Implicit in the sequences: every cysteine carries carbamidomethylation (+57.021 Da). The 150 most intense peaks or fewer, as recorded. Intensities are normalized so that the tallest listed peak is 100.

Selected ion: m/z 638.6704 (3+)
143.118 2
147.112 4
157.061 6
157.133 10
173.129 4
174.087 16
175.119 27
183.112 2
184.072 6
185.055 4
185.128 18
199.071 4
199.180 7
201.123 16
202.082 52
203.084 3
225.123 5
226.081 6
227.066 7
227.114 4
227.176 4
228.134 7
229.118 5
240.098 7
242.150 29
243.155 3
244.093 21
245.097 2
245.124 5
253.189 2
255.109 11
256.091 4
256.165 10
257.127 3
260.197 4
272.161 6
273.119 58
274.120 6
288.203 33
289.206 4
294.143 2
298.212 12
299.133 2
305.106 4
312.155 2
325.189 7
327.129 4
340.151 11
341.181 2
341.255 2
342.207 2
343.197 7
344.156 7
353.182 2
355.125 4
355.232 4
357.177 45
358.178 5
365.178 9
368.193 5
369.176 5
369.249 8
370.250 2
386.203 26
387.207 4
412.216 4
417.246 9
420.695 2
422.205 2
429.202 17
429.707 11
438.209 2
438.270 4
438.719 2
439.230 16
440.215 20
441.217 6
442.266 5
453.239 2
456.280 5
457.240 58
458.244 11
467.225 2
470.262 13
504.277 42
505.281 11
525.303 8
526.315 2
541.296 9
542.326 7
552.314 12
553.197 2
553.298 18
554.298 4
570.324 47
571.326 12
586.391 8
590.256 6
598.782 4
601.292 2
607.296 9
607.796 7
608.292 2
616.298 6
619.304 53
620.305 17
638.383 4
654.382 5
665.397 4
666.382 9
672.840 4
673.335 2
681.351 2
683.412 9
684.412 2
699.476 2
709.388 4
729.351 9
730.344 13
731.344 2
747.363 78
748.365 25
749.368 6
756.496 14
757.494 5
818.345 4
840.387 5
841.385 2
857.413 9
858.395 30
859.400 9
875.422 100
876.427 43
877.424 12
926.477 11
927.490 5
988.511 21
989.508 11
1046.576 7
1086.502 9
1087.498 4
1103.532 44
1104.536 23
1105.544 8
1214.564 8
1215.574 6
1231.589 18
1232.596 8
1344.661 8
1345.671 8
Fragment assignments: 157.13 -> int AL-CO; 174.09 -> a(2); 175.12 -> y(1); 184.07 -> b(2)-H2O; 185.06 -> b(2)-NH3; 185.13 -> int AL; 199.18 -> int IL-CO; 201.12 -> int DI-CO; 202.08 -> b(2); 203.08 -> b(2) isotope; 227.18 -> int IL; 229.12 -> int DI; 242.15 -> int LQ; 243.16 -> int LQ isotope; 244.09 -> int QD; 245.10 -> int QD isotope; 245.12 -> a(3); 255.11 -> b(3)-H2O; 256.09 -> b(3)-NH3; 256.17 -> int ALA; 257.13 -> int QQ; 272.16 -> int SAL; 273.12 -> b(3); 274.12 -> b(3) isotope; 288.20 -> y(2); 289.21 -> y(2) isotope; 298.21 -> int LAI; 343.20 -> int SALA; 355.23 -> int ILQ; 357.18 -> int LQD; 358.18 -> int LQD isotope; 365.18 -> y(6)-H2O^2+; 368.19 -> b(4)-H2O; 369.18 -> b(4)-NH3; 369.25 -> int ALAI; 370.25 -> int ALAI isotope; 386.20 -> b(4); 387.21 -> b(4) isotope; 417.25 -> y(3); 438.21 -> y(7)^2+; 439.23 -> b(5)-H2O; 440.22 -> b(5)-NH3; 441.22 -> b(5)-NH3 isotope; 457.24 -> b(5); 458.24 -> b(5) isotope; 470.26 -> int ILQD; 504.28 -> y(4); 505.28 -> y(4) isotope; 542.33 -> a(6); 552.31 -> b(6)-H2O; 553.30 -> b(6)-NH3; 554.30 -> b(6)-NH3 isotope; 570.32 -> b(6); 571.33 -> b(6) isotope; 601.29 -> y(5)-H2O; 607.30 -> y(10)-H2O^2+; 607.80 -> y(10)-H2O^2+ isotope; 616.30 -> y(10)^2+; 619.30 -> y(5); 620.31 -> y(5) isotope; 665.40 -> b(7)-H2O; 666.38 -> b(7)-NH3; 672.84 -> y(11)^2+; 683.41 -> b(7); 684.41 -> b(7) isotope; 729.35 -> y(6)-H2O; 747.36 -> y(6); 748.37 -> y(6) isotope; 749.37 -> y(6) 2nd isotope; 857.41 -> y(7)-H2O; 858.40 -> y(7)-NH3; 859.40 -> y(7)-NH3 isotope; 875.42 -> y(7); 876.43 -> y(7) isotope; 877.42 -> y(7) 2nd isotope; 988.51 -> y(8); 989.51 -> y(8) isotope; 1086.50 -> y(9)-NH3; 1087.50 -> y(9)-NH3 isotope; 1103.53 -> y(9); 1104.54 -> y(9) isotope; 1105.54 -> y(9) 2nd isotope; 1214.56 -> y(10)-NH3; 1215.57 -> y(10)-NH3 isotope; 1231.59 -> y(10); 1232.60 -> y(10) isotope
Peptide: NSALAILQDIQQDSEIR 99%
Formula: C80H136N24O30
Calculated monoisotopic mass: 1912.9854 Da
Source protein: Apolipophorin (PSYICH_LOCUS3168, A0A9P0CET2)
Position in protein: 521-537
Taxon: Psylliodes chrysocephalus
Observed mass: 1912.989 Da

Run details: The sample was prepared from Psylliodes chrysocephalus. Recorded for this sample: material: whole body, adult females (pool of 4). The digest was prepared with trypsin. Which instrument and fragmentation? Q Exactive and HCD.